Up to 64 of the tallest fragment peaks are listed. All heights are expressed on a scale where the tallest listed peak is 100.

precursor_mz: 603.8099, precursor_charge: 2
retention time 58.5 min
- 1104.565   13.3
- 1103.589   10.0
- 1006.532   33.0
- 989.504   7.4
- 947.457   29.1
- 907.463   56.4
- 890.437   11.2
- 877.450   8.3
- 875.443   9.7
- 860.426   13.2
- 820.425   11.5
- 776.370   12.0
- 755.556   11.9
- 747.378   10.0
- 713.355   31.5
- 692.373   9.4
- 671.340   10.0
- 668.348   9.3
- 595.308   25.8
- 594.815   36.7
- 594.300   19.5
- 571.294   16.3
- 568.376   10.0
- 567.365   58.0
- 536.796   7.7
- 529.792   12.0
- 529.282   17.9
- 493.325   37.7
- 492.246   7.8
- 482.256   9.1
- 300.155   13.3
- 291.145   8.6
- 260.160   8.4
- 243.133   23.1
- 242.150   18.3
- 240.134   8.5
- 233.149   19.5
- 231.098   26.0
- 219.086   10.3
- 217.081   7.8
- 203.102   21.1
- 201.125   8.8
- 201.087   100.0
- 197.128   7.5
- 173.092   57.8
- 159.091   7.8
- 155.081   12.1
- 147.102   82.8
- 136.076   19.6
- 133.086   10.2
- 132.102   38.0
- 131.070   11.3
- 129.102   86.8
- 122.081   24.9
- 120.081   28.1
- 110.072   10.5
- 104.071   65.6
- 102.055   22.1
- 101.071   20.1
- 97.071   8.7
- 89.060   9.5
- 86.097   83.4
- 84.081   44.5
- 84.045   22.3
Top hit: AEVSQRFEQL
Chance of being right: 99%
Competing matches: none close
Mods: none
Molecular formula: C52H83N15O18
Precursor mass error: +1.0 ppm
Intensity explained: 40%
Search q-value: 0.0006
Observed mass: 1205.605 Da
Residues whose order the peaks leave open: A1-E2, F7-E8
Assigned peaks:
- y1, 132.102
- y2, 260.160
- y5, 692.373
- y6, 820.425
- y7, 907.463
- y8, 1006.532
- b2, 201.087
- b3, 300.155
- b6, 671.340
- b8, 947.457
- y2-H2O, 242.150
- y2-NH3, 243.133
- y7-NH3, 890.437
- y8-NH3, 989.504
- a2, 173.092
- imm E-H2O, 84.045
- imm L/I, 86.097
- imm Q, 101.071
- imm E, 102.055
- imm F, 120.081

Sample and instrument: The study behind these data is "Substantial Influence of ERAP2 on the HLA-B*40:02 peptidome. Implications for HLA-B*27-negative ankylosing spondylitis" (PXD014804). Source organism: Homo sapiens. The peptides were not produced by a protease digestion step. Which instrument and fragmentation? Q Exactive and HCD.